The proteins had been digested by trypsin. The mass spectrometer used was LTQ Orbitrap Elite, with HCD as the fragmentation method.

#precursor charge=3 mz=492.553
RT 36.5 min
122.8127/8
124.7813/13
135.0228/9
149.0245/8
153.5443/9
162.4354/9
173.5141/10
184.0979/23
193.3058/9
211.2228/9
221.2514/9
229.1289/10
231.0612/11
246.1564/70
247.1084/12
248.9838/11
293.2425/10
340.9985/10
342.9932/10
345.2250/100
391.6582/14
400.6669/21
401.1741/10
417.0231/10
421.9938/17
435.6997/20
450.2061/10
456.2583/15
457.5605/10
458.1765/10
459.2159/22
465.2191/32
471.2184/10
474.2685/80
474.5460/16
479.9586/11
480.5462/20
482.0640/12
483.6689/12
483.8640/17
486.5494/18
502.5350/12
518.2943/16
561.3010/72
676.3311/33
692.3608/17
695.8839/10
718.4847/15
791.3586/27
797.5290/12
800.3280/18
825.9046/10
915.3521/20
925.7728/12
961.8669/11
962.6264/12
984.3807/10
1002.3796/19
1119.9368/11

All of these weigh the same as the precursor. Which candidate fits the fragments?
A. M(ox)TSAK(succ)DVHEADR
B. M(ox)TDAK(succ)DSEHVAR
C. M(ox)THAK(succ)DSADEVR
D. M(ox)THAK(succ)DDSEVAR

Answer: D
Matched b and y ion counts: 0 for A, 2 for B, 4 for C and 11 for D.

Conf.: very strong, 99%
Peak labels: y3 at 345.2250; y4 at 474.2685; y5 at 561.3010; y2 at 246.1564; y6 at 676.3311; y7 at 791.3586; b6²⁺ at 400.6669; b7 at 915.3521; b8 at 1002.3796; prec-H2O³⁺ at 486.5494; b6 at 800.3280; y4-H2O at 456.2583; b6-H2O²⁺ at 391.6582; int. DD at 231.0612; prec-CH4SO³⁺ at 471.2184; b7²⁺ at 458.1765; b8-H2O at 984.3807; y2-NH3 at 229.1289